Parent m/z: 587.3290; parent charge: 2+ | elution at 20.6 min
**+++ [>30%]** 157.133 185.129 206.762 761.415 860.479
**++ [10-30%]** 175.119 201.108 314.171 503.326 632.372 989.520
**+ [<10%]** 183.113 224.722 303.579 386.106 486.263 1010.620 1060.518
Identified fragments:
- y1 +R, 175.119
- y4 +SLK, 503.326
- y5 +E, 632.372
- y6 +E, 761.415
- y7 +V, 860.479
- y8 +E, 989.520
- b2 +LA, 185.129
- b3 +E, 314.171
- y8-H2O(2+), 486.263
- a2, 157.133
Proposed peptide: LAEVEESLKR, 0.99
Modified residues: none; Chemical formula: C50H88N14O18; Monoisotopic mass: 1172.6401 Da; Error: +2.8 ppm; Intensity explained: 64%; Cleavages seen: 6 of 9; Protein match: A-type ATP synthase subunit D (atpD, Q8U4A4); Neutral mass: 1172.643 Da

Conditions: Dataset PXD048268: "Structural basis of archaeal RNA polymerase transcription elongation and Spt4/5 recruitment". Sample origin: Pyrococcus furiosus. The sample: strain: HisOnly; material: His-tag affinity eluate from cell lysate; genotype: plasmid expressing 6xHis-tag only; treatment: pulldown bait: His-tag only (control); time: 12 hours growth; medium: half-strength SME with yeast extract, peptone, pyruvate; setting: 95 °C, anaerobic. The sample was digested using trypsin. The peptides were measured on Q Exactive HF.